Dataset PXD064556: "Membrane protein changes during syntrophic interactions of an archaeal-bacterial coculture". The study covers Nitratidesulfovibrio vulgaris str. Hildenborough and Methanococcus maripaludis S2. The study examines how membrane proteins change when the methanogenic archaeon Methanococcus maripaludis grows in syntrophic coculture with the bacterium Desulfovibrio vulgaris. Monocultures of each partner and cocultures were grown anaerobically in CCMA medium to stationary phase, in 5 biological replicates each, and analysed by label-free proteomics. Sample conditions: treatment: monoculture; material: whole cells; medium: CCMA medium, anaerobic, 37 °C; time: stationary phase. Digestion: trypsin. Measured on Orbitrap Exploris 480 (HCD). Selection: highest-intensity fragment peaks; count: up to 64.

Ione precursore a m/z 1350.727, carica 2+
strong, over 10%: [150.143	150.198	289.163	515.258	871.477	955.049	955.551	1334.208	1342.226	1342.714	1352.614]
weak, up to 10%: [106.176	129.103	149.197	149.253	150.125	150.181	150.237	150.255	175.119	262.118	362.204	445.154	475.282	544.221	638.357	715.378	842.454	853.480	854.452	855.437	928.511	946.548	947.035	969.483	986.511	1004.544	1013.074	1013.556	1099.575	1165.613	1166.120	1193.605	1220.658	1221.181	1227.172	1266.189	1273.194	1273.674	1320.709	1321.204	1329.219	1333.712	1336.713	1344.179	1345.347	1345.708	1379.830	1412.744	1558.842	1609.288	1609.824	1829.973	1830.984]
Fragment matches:
| m/z | ion |
|---|---|
| 175.119 | y1 |
| 262.118 | b2 |
| 289.163 | y2 |
| 515.258 | y4 |
| 854.452 | y7-17 |
| 871.477 | y7 |
| 955.049 | y16(2+) |
| 969.483 | y8-17 |
| 986.511 | y8 |
| 1829.973 | b16 |
Peptide call: NFTQSVDLIVNLKELDLSRPENR
Reliability: 90%
Explained intensity: 18%
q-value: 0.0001
Source protein: Large ribosomal subunit protein uL1 (rpl1, Q6M0L0)
Protein positions: 21-43
Taxon: Methanococcus maripaludis
Stretches of unproven order: N1-F2, T3-D7, L8-L15, L17-R19, P20-E21